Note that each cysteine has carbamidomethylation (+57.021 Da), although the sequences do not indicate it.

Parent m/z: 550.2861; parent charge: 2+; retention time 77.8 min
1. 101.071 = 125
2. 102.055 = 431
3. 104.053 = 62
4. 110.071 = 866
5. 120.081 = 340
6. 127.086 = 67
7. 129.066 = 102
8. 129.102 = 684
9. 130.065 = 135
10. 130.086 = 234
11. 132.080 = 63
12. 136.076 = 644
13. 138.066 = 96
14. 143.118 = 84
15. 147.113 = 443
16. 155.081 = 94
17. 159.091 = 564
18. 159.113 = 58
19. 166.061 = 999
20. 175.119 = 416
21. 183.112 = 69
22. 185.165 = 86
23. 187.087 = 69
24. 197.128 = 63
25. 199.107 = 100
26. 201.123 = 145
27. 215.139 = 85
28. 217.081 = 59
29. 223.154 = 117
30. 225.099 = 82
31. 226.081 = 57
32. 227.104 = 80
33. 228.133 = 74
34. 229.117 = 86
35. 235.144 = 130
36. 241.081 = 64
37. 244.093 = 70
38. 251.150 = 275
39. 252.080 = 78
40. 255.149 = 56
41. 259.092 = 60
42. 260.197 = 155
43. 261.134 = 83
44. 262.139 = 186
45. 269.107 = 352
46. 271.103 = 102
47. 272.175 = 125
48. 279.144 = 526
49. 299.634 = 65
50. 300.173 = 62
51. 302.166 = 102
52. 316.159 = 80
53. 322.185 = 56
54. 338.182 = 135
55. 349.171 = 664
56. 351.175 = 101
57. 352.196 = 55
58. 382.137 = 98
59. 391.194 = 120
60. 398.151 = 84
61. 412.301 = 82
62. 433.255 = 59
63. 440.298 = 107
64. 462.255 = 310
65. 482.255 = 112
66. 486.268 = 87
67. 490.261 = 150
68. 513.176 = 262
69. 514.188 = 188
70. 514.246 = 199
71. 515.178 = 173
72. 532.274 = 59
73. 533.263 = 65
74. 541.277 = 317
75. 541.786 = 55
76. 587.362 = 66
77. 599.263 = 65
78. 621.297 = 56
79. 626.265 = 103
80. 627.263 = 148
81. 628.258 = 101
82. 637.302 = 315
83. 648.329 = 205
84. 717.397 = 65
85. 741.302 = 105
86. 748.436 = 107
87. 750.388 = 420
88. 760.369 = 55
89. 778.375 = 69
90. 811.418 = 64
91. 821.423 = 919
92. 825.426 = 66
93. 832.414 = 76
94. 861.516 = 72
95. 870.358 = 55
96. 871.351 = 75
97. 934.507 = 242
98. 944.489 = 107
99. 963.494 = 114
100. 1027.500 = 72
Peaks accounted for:
- y1 +R, 175.119
- y2 +F, 322.185
- y5 +SNN, 637.302
- y6 +L, 750.388
- y7 +A, 821.423
- y8 +L, 934.507
- b1 +[Formyl]-H, 166.061
- b2 +L, 279.144
- b7, 778.375
- b2-H2O, 261.134
- b7-H2O, 760.369
- a1, 138.066
- a2, 251.150
- parent-H2O^2, 541.277
- Imm-H, 110.071
- Imm-F, 120.081
Proposed peptide: [Formyl]-HLALSNNFR
Match confidence: fairly confident
Close rivals: n/a
Formula: C48H74N16O14
Share of listed intensity explained: 34%
Backbone bonds with an ion: 6 of 8
Protein match: Titin (Ttn, A2ASS6)
Precursor neutral mass: 1098.558 Da
Residues the ladder does not order: S5-N7

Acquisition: Origin (species): Mus musculus. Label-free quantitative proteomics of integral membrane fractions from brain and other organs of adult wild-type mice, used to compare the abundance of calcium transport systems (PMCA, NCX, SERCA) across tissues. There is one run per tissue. Sample conditions: genotype: wild type; material: skeletal muscle; extract: integral membrane fraction (carbonate-extracted); time: adult. Proteins were cut into peptides with trypsin.